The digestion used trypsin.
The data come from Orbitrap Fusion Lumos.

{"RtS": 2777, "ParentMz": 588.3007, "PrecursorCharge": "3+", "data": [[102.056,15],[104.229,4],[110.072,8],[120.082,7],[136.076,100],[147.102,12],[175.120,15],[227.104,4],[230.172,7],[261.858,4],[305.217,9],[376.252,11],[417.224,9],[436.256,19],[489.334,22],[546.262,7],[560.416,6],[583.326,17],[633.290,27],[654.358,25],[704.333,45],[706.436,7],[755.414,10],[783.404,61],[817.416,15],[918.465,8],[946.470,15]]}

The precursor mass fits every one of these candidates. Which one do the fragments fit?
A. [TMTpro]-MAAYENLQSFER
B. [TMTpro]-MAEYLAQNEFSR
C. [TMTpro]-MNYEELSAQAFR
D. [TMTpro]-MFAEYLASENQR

D = [TMTpro]-MFAEYLASENQR. How many b and y ions does each candidate match? 2 for A, 2 for B, 2 for C and 11 for D.

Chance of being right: 99%
Annotated peaks: 175.120 y1 +R, 417.224 y3 +NQ, 546.262 y4 +E, 633.290 y5 +S, 704.333 y6 +A, 817.416 y7 +L, 436.256 b1 +[TMTpro]-M, 583.326 b2 +F, 654.358 b3 +A, 783.404 b4 +E, 946.470 b5 +Y, 755.414 a4, 102.056 immonium E, 120.082 immonium F, 136.076 immonium Y, 305.217 cleaved tag